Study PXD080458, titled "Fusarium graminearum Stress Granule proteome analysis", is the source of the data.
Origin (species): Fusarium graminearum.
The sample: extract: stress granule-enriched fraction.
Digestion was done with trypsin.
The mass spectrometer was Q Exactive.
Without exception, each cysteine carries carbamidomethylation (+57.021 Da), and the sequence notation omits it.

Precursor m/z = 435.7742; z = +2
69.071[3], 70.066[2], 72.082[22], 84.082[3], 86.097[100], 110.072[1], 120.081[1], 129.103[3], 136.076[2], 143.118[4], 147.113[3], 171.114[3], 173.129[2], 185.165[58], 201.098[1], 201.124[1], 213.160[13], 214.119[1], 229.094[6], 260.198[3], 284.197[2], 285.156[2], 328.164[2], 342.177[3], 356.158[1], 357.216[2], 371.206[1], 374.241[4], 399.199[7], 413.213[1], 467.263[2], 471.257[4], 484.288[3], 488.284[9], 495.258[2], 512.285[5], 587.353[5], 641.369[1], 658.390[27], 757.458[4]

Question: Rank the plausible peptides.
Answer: IVAVNNLK (confident)

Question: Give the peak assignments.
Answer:
72.082 → imm(V)
84.082 → imm(K-NH3)
86.097 → imm(L/I)
129.103 → y1-H2O
143.118 → int VA-CO
147.113 → y1
171.114 → int VA
185.165 → a2
201.098 → int NN-CO
213.160 → b2
214.119 → int VN
229.094 → int NN
260.198 → y2
284.197 → b3
285.156 → int AVN
328.164 → int VNN
342.177 → int NNL
357.216 → y3-NH3
374.241 → y3
399.199 → int AVNN
471.257 → y4-NH3
488.284 → y4
587.353 → y5
641.369 → y6-NH3
658.390 → y6
757.458 → y7

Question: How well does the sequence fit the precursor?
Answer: The m/z calculates to 435.7740, so the error is +0.5 ppm.

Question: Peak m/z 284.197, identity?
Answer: Ion b3 is the peak at m/z 284.197: the first 3 residues (IVA), charge 1+.

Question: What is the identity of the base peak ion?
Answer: The peak at m/z 86.097 comes from imm(L/I), that is, the immonium ion of leucine or isoleucine.

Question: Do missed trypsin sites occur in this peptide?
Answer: There are none.